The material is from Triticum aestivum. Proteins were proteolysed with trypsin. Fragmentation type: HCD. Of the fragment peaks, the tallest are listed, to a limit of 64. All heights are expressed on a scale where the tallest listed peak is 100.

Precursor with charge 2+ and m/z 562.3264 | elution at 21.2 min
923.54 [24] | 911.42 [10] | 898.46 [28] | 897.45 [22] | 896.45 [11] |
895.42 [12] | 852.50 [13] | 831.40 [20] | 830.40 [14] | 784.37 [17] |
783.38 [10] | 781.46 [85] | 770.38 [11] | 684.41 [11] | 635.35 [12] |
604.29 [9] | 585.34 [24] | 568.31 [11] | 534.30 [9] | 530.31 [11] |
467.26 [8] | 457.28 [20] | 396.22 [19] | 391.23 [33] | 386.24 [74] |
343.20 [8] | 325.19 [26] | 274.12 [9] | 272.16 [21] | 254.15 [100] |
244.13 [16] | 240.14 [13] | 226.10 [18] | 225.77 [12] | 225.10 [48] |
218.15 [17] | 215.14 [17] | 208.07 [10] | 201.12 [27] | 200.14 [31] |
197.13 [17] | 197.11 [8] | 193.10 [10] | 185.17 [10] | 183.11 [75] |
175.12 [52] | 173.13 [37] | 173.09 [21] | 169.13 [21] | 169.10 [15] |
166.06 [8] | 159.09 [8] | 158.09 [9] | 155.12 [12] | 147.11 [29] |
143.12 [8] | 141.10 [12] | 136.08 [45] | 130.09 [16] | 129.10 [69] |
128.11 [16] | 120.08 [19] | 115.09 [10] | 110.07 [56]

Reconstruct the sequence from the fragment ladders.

The neutral mass is 1122.638 Da for the 2+ precursor at m/z 562.3264.

Start at 19.018 (water plus a proton) and follow the y series from the C-terminus:
y1 147.11: +128.09 = K
y2 218.15: +71.04 = A
y4 386.24: +168.09 = a gap that could be A + P
y5 457.28: +71.04 = A
y6 585.34: +128.06 = Q
y7 684.41: +99.07 = V
y8 781.46: +97.05 = P
y9 852.50: +71.04 = A
y10 923.54: +71.04 = A
Whole peptide (MH+) minus the last y ion: 200.11 = a gap that could be L/I + S, or T + V

b series, reading in from the N-terminus, initial value a proton (1.007):
b2 201.12: +200.11 = a gap that could be L/I + S, or T + V
b3 272.16: +71.04 = A
b4 343.20: +71.04 = A

Sequence with mass gaps: {200.11}AAPVQA{168.09}AK.

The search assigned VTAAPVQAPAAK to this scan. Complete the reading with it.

200.11 Da is VT, whose residues add up to 200.116.
168.09 Da is PA, whose residues add up to 168.090.
Calculated mass 1122.640 Da; observed 1122.638 Da.

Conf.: near certain, 99%
Peak annotations:
b3-H2O	254.15
y8	781.46
b2-H2O	183.11
y4	386.24
y1-H2O	129.10
a2	173.13
y8++	391.23
y2-H2O	200.14
y1	147.11
b2	201.12
b4-H2O	325.19
y10	923.54
y6	585.34
internal-PV-CO	169.13
internal-TA	173.09
b3	272.16
y5	457.28
y2	218.15
internal-PV	197.13
y1-NH3	130.09
internal-TAA	244.13
internal-AP	169.10
y9	852.50
internal-AAP	240.14
internal-AP-CO	141.10
y6-NH3	568.31
y7	684.41
b4	343.20